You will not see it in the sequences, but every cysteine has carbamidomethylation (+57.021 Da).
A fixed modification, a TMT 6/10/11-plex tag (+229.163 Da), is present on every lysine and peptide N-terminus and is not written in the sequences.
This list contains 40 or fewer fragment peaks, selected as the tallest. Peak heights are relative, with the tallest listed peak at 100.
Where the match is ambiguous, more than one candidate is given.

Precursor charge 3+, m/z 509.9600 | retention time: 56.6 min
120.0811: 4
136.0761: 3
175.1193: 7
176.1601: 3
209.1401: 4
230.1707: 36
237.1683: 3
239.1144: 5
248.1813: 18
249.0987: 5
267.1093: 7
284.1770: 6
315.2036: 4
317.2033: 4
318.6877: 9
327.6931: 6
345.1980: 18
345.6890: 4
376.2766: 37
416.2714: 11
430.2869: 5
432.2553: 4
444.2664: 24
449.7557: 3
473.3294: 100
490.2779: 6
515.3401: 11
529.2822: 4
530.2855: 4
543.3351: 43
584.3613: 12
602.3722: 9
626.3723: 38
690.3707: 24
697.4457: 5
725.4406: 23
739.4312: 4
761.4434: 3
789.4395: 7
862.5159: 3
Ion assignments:
- 230.1707: whole tag
- 237.1683: y2^2
- 239.1144: int. HE-CO
- 249.0987: int. HE-H2O
- 267.1093: int. HE
- 317.2033: a1
- 345.1980: b1
- 376.2766: y1
- 416.2714: a2
- 444.2664: b2
- 473.3294: y2
- 515.3401: a3
- 543.3351: b3
- 584.3613: y3-H2O
- 602.3722: y3
- 626.3723: b4-CH4SO
- 690.3707: b4
- 725.4406: b5-CH4SO
- 739.4312: y4
- 761.4434: a5
- 789.4395: b5
Potential peptides:
* DVVM[+15.9949]VHEPK | confident, 99%
Explained intensity: 80% | Bond coverage: 8 of 8 | Protein's organism: Mus musculus | Observed mass: 1526.858 Da | Order not fixed by the main ion series: none

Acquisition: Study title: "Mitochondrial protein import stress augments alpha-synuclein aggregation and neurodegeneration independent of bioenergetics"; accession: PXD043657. The analysed material came from Mus musculus. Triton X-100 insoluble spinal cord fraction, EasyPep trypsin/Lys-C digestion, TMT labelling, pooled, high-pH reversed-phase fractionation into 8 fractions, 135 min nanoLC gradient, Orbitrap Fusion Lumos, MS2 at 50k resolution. Recorded for this sample: material: spinal cord, Triton X-100 insoluble fraction; extract: 0.5% Triton X-100 insoluble fraction. The digestion used trypsin. Instrument | Orbitrap Fusion Lumos.